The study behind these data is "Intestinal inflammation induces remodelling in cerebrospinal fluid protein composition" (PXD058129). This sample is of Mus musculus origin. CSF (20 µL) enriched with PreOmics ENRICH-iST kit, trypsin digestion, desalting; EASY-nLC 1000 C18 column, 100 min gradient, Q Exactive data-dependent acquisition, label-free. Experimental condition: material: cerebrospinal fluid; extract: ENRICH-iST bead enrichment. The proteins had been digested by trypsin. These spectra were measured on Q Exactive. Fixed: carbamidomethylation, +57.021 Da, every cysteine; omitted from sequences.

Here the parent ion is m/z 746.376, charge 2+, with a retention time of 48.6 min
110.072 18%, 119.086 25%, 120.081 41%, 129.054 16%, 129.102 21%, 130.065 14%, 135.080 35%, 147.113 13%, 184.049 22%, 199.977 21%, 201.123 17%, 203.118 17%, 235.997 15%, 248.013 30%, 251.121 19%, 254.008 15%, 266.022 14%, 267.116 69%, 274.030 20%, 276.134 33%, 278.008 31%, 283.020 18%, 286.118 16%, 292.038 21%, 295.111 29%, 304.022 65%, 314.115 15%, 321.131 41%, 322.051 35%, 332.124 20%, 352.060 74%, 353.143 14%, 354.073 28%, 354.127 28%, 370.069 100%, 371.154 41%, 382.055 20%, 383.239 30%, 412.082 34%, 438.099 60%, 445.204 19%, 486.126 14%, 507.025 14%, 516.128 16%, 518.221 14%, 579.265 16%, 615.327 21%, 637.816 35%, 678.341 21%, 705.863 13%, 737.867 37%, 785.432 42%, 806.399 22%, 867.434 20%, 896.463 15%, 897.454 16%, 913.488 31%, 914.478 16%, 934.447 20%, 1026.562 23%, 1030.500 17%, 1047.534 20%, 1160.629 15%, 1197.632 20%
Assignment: M(+15.99)FGNLQGLTMHVK
Confidence in the match: firm
Mods: oxidation on M1; Calculated monoisotopic mass: 1490.7374 Da; Cleavages seen: 6 of 12; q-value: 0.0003; Source protein: Ceruloplasmin (Cp, Q61147); Taxon: Mus musculus; Neutral mass: 1490.737 Da; Residues whose order the peaks leave open: M1-F2, G3-L5, G7-L8, T9-M10, H11-V12
Explained peaks:
110.072 18% immonium H, 119.086 25% ?, 120.081 41% immonium F, 129.054 16% ?, 129.102 21% y_1-H2O, 130.065 14% ?, 135.080 35% ?, 147.113 13% y_1, 184.049 22% ?, 199.977 21% ?, 201.123 17% ?, 203.118 17% ?, 235.997 15% ?, 248.013 30% ?, 251.121 19% ?, 254.008 15% ?, 266.022 14% ?, 267.116 69% a_2, 274.030 20% ?, 276.134 33% ?, 278.008 31% ?, 283.020 18% ?, 286.118 16% ?, 292.038 21% ?, 295.111 29% b_2, 304.022 65% ?, 314.115 15% ?, 321.131 41% ?, 322.051 35% ?, 332.124 20% ?, 352.060 74% ?, 353.143 14% ?, 354.073 28% ?, 354.127 28% ?, 370.069 100% ?, 371.154 41% ?, 382.055 20% ?, 383.239 30% y_3, 412.082 34% ?, 438.099 60% ?, 445.204 19% ?, 486.126 14% ?, 507.025 14% ?, 516.128 16% ?, 518.221 14% ?, 579.265 16% ?, 615.327 21% y_5, 637.816 35% ?, 678.341 21% ?, 705.863 13% ?, 737.867 37% precursor-NH3++, 785.432 42% y_7, 806.399 22% ?, 867.434 20% ?, 896.463 15% y_8-NH3, 897.454 16% ?, 913.488 31% y_8, 914.478 16% ?, 934.447 20% ?, 1026.562 23% ?, 1030.500 17% ?, 1047.534 20% ?, 1160.629 15% ?, 1197.632 20% y_11